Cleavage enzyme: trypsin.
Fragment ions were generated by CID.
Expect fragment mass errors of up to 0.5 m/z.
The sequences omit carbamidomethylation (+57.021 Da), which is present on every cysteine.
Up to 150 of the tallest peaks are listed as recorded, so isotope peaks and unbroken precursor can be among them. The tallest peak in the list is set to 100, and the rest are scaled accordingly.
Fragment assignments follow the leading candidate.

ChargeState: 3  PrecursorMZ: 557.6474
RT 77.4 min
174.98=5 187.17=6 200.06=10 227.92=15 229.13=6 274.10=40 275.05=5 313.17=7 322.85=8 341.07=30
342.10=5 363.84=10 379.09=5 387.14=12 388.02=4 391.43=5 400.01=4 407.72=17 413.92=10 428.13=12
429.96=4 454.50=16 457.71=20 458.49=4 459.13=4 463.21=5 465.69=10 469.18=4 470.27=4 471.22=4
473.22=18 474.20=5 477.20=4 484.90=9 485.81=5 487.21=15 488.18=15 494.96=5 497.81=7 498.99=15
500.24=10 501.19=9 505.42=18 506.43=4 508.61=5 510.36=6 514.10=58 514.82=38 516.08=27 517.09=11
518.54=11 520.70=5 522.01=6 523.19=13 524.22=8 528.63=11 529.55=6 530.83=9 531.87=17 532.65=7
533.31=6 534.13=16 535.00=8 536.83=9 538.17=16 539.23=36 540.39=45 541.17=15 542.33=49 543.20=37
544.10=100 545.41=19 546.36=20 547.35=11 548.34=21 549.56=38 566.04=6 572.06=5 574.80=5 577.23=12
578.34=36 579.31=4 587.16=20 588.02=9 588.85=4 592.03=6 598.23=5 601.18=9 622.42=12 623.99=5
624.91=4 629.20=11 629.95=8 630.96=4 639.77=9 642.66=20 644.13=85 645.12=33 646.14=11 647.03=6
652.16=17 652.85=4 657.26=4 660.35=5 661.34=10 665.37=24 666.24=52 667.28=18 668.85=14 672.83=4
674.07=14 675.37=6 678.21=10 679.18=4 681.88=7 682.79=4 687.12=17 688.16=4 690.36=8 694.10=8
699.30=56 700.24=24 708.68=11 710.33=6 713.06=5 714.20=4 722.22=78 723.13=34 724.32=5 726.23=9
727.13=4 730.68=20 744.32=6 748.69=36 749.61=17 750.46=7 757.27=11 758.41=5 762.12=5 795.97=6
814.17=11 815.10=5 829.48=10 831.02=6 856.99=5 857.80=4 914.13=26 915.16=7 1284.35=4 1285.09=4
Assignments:
174.98	y(1)
227.92	b(2)
274.10	y(2)
341.07	b(3)
387.14	y(3)
388.02	y(3) isotope
407.72	y(8)(2+)
428.13	b(4)
457.71	b(9)(2+)
473.22	y(9)(2+)
514.10	b(10)(2+)
516.08	y(4)
517.09	y(4) isotope
523.19	b(5)-H2O
542.33	b(11)(2+)
578.34	b(12)(2+)
587.16	y(5)
588.02	y(5) isotope
598.23	b(6)
622.42	y(12)(2+)
642.66	b(13)(2+)
644.13	y(6)
645.12	y(6) isotope
666.24	y(13)(2+)
690.36	b(14)-H2O(2+)
699.30	b(14)(2+)
722.22	y(14)(2+)
726.23	b(7)
727.13	b(7) isotope
748.69	b(15)(2+)
757.27	y(7)
758.41	y(7) isotope
814.17	y(8)
815.10	y(8) isotope
914.13	b(9)
915.16	b(9) isotope
1284.35	b(13)
Likeliest peptide: NLLSLGQMGLGAELVR, 0.99
Mods: none
Elemental formula: C72H127N21O22S
Monoisotopic mass: 1669.9185 Da
Share of listed intensity explained: 41%
Bond coverage: 13 of 15
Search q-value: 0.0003
Neutral mass: 1669.920 Da
Residues the ladder does not order: N1-L2, L5-G6